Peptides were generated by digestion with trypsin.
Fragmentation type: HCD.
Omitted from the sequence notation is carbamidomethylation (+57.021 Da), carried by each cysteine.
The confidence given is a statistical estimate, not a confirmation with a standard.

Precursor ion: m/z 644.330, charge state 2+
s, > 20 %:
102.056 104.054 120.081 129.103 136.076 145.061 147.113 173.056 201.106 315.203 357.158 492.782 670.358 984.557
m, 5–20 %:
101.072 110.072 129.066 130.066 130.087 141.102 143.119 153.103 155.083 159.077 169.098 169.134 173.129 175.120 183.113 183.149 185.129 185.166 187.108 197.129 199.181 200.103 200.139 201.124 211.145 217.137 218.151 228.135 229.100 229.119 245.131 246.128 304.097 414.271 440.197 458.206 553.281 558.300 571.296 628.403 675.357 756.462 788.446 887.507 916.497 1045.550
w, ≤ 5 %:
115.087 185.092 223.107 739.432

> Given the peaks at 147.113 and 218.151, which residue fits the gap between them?
The two peaks differ by 71.038; this matches alanine (A), residue mass 71.037.

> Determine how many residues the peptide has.
Length: 11 residues.

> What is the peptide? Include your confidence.
(+43.01)-EMPMQTLVPAK (99%)

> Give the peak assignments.
  101.072 imm Q
  102.056 imm E
  104.054 imm M
  129.103 y1-H2O+
  130.087 y1-NH3+
  141.102 int PA-CO
  145.061 a1+
  147.113 y1+
  169.098 int PA
  169.134 int VP-CO
  173.056 b1+
  197.129 int VP
  200.139 y2-H2O+
  201.106 int MP-CO
  201.124 y2-NH3+
  218.151 y2+
  229.100 int MP
  304.097 b2+
  315.203 y3+
  357.158 int PMQ
  414.271 y4+
  458.206 int PMQT
  492.782 y9++
  558.300 y10++
  571.296 int PMQTL
  628.403 y6+
  670.358 int PMQTLV
  739.432 y7-NH3+
  756.462 y7+
  887.507 y8+
  984.557 y9+

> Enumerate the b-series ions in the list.
b1 and b2.

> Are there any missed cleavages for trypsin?
None.

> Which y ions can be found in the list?
y1, y2, y3, y4, y6, y7, y8, y9 and y10.